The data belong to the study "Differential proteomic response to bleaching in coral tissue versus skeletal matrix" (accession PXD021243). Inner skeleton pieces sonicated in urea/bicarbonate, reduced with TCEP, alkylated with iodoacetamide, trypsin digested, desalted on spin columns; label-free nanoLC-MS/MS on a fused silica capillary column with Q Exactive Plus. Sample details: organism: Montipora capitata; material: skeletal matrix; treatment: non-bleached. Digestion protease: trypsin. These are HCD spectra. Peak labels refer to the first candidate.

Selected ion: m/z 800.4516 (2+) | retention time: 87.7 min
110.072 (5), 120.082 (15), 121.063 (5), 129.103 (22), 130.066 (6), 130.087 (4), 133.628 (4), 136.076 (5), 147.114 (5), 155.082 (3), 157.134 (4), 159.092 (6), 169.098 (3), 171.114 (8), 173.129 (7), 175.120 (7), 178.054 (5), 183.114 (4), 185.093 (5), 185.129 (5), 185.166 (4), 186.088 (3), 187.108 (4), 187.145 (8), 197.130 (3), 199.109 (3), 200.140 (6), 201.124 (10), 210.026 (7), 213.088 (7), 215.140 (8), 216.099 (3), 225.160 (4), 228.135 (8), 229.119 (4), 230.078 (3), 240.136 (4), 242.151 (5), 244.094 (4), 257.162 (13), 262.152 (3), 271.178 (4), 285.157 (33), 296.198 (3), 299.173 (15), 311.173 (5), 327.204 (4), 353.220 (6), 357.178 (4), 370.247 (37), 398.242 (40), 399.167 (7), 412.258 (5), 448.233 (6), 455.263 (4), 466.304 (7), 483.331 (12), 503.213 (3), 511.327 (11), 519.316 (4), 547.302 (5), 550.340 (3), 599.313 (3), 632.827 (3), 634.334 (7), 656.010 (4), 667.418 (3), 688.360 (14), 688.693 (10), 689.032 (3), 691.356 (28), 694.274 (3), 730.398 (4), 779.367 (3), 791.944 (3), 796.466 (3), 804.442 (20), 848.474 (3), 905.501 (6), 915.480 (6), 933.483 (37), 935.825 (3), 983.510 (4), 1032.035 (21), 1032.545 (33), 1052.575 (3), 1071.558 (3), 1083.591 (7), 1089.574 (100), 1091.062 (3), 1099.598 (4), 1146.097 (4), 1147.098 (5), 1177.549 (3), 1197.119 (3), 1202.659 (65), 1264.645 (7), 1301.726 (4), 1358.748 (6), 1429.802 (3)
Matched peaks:
175.120,y1 +R
262.152,y2 +S
448.233,y3 +W
547.302,y4 +V
634.334,y5 +S
691.356,y6 +G
804.442,y7 +L
933.483,y8 +E
1032.545,y9 +V
1089.574,y10 +G
1202.659,y11 +I
1301.726,y12 +V
1358.748,y13 +G
171.114,b2 +IG
242.151,b3 +A
299.173,b4 +G
398.242,b5 +V
511.327,b6 +I
667.418,b8 +GV
796.466,b9 +E
915.480,y8-H2O
1071.558,y10-H2O
550.340,b7-H2O
271.178,a4
370.247,a5
483.331,a6
791.944,p-NH3^2+
169.098,internal SV-H2O
186.088,internal GAG
187.108,internal SV
201.124,internal VE-CO
228.135,internal AGV
229.119,internal VE
285.157,internal GAGV
327.204,internal GVIG
159.092,imm W
Possible sequences:
* IGAGVIGVELGSVWSR | 99%
Formula: C72H118N20O21; Mass error: +6.6 ppm; Intensity explained: 61%; Neutral mass: 1598.889 Da; Order taken from the database: I1-G2